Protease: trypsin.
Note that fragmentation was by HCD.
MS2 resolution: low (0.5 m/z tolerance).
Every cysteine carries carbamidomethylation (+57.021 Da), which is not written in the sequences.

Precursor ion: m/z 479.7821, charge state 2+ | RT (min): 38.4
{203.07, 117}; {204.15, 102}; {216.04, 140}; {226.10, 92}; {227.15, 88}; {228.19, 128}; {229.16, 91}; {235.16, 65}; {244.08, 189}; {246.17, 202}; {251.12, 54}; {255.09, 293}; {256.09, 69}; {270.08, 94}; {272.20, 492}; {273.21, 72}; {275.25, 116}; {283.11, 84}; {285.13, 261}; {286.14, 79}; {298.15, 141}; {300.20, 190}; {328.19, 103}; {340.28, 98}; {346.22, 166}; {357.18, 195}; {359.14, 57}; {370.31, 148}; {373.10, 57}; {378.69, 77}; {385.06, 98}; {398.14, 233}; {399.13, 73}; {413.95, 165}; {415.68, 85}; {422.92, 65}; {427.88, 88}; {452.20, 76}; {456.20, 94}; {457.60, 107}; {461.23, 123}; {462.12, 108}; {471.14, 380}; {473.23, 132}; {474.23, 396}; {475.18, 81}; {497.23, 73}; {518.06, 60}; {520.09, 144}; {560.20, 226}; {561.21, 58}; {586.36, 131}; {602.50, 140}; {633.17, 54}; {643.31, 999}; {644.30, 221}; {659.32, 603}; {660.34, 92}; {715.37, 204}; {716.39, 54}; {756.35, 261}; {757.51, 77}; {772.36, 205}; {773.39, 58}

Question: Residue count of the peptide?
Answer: 9 residues in total.

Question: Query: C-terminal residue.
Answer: Residue: lysine (K).

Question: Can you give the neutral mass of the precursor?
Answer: 957.550 Da, i.e. (m/z − 1.00728) × 2.

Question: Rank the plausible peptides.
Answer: DSIGINIVK
Estimated confidence: high, 99%

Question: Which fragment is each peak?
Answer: b2 at 203.07; y2 at 246.17; b3-H2O at 298.15; y3 at 359.14; b4 at 373.10; y7++ at 378.69; precursor-H2O++ at 471.14; y4 at 473.23; y5 at 586.36; y6 at 643.31; y6 iso1 at 644.30; y7 at 756.35; y7 iso1 at 757.51

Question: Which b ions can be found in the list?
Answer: b2 and b4.